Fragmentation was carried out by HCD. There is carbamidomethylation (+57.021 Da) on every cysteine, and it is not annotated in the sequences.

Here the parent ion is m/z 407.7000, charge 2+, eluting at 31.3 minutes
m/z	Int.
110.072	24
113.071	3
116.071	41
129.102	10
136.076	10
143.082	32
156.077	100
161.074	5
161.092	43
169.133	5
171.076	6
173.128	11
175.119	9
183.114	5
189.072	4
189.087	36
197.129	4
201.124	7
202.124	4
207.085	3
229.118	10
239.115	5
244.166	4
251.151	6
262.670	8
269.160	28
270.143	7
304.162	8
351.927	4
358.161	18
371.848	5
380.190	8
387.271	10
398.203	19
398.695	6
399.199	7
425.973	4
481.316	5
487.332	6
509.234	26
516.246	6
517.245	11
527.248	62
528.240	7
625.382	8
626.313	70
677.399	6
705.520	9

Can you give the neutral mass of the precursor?
The expression (m/z − 1.00728) × 2 evaluates to 813.385 Da.

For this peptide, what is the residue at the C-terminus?
Histidine [H].

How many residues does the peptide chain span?
Number of residues: 7.

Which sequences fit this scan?
1. STVEELH (near certain, 99%)

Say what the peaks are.
156.08 is y1; 269.16 is y2; 398.20 is y3; 527.25 is y4; 626.31 is y5; 189.09 is b2; 251.15 is y2-18; 380.19 is y3-18; 509.23 is y4-18; 171.08 is b2-18; 270.14 is b3-18; 161.09 is a2; 398.70 is prec-18^2; 173.13 is TV-28 internal; 183.11 is TV-18 internal; 201.12 is TV internal; 229.12 is VE internal; 358.16 is VEE internal; 110.07 is Imm-H